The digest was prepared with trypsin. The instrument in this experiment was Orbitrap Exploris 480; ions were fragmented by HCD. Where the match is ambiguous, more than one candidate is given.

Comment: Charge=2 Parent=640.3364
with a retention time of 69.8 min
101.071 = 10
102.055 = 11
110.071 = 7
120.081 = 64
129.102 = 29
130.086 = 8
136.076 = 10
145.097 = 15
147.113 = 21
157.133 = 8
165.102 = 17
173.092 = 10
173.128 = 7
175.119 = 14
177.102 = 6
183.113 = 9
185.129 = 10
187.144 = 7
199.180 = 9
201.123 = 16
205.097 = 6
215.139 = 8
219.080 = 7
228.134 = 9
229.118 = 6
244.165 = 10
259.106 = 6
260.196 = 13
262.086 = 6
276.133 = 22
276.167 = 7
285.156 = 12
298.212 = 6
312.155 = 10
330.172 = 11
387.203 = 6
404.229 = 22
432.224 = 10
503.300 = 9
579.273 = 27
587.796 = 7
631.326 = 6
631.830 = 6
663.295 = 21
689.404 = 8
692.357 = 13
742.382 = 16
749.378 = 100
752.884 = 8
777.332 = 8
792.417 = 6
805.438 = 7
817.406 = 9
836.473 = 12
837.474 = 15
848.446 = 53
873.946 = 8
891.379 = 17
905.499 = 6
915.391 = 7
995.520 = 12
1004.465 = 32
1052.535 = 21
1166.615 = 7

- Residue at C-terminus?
  Arginine [R].

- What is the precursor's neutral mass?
  1278.658 Da = 2 × (m/z − 1.00728).

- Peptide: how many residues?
  Residue count: 13.

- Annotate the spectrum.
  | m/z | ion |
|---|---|
| 102.055 | immonium E |
| 120.081 | immonium F |
| 175.119 | y(1) |
| 228.134 | b(3) |
| 276.167 | y(2) |
| 285.156 | b(4) |
| 404.229 | a(5) |
| 432.224 | b(5) |
| 579.273 | y(5) |
| 631.326 | precursor-H2O++ |
| 631.830 | precursor-H2O++ M+1 |
| 692.357 | y(6) |
| 749.378 | y(7) |
| 848.446 | y(8) |
| 995.520 | y(9) |
| 1052.535 | y(10) |

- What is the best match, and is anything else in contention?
  1. GGLGFVGISSETR (prob. 99%)

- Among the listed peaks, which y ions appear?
  y1, y2, y5, y6, y7, y8, y9 and y10.